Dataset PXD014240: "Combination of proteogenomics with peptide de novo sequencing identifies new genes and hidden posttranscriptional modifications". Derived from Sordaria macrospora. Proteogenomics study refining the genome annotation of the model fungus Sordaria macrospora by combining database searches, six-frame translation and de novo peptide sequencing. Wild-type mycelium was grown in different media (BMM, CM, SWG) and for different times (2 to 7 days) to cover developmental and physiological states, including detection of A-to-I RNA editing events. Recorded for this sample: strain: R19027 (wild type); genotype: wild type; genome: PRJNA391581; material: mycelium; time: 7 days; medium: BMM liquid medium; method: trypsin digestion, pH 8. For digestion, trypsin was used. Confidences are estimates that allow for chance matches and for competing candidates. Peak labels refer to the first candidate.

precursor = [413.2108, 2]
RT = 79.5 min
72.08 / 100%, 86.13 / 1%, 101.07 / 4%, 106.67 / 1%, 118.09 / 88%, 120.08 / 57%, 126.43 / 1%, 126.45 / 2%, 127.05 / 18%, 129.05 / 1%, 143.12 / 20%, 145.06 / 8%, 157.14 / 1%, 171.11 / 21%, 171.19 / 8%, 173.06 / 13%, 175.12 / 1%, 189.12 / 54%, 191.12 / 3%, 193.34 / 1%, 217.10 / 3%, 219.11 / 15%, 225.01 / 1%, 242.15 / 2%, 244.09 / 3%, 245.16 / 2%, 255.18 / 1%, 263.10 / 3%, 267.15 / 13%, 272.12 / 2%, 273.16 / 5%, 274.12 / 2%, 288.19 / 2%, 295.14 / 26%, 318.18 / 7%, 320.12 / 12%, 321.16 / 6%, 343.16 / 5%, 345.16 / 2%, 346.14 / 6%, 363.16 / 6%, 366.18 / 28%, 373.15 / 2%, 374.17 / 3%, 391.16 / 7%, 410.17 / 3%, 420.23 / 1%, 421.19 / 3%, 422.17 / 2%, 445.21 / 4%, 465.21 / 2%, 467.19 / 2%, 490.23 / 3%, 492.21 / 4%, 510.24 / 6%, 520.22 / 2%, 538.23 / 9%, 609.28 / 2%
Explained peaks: 118.09 y(1), 189.12 y(2), 288.19 y(3), 173.06 b(2), 320.12 b(3), 467.19 b(4), 538.23 b(5), 171.11 y(2)-H2O, 520.22 b(5)-H2O, 145.06 a(2), 510.24 a(5), 191.12 internal-FA-CO, 219.11 internal-FA, 242.15 internal-AVA, 263.10 internal-DF, 267.15 internal-FF-CO, 295.14 internal-FF, 318.18 internal-FAV, 366.18 internal-FFA, 410.17 internal-DFF, 72.08 imm(V), 120.08 imm(F)
Proposed peptides: {"GDFFAVAV": "confident, 98%"}
Modified residues: none | Elemental formula: C40H56N8O11 | Theoretical neutral mass: 824.4069 Da | Precursor mass error: +0.2 ppm | Matched intensity: 78% | Species: Sordaria macrospora | Observed mass: 824.407 Da | Stretches of unproven order: G1-D2